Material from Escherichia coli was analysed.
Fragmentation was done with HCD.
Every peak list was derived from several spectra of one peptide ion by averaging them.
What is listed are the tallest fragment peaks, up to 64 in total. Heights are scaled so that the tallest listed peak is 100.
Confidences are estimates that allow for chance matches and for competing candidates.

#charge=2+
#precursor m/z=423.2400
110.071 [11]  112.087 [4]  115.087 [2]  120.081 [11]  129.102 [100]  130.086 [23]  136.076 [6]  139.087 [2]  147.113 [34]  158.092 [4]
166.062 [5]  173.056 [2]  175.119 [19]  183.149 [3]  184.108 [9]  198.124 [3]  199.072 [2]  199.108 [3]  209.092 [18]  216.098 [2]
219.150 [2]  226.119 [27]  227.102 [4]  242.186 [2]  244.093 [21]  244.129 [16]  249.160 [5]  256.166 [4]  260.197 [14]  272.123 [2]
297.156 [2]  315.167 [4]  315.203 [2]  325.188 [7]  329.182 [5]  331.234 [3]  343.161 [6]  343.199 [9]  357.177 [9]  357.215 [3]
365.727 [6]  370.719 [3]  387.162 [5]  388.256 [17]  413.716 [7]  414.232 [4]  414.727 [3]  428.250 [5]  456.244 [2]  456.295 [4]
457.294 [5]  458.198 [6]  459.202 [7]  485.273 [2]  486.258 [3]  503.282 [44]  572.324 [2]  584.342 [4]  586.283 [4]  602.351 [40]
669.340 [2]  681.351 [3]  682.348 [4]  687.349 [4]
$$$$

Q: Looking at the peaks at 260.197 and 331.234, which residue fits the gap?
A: Observed difference: 71.037. Matching residue: alanine (A). Residue mass: 71.037.

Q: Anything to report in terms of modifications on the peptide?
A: Yes, record deamidation on N4.

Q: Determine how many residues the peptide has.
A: A total of 8 residues.

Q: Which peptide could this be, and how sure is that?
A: DKVN[+0.9840]GALK, very high, 99%

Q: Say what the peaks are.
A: y1 (147.113) | y2 (260.197) | y3 (331.234) | y4 (388.256) | y5 (503.282) | y6 (602.351) | y7++ (365.727) | b2 (244.129) | b3 (343.199) | b6 (586.283) | y1-H2O (129.102) | y1-NH3 (130.086) | y2-H2O (242.186) | y5-NH3 (486.258) | y7-NH3++ (357.215) | b2-H2O (226.119) | b2-NH3 (227.102) | b3-H2O (325.188) | b7-H2O (681.351) | b7-NH3 (682.348) | a3 (315.203) | parent-H2O++ (414.232) | parent-NH3++ (414.727) | internal N[+0.9840]G (173.056) | internal N[+0.9840]GA (244.093) | internal VN[+0.9840]G (272.123) | internal VN[+0.9840]GA (343.161) | internal N[+0.9840]GAL (357.177)

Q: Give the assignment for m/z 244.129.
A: m/z: 244.129 | Ion: b2 | Description: the first 2 residues (DK), charge 1+

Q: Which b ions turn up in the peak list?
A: b2, b3 and b6.

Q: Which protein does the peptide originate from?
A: Glutamine-binding periplasmic protein (glnH, P0AEQ3), residues 220 to 227.

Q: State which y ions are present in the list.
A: y1, y2, y3, y4, y5, y6 and y7.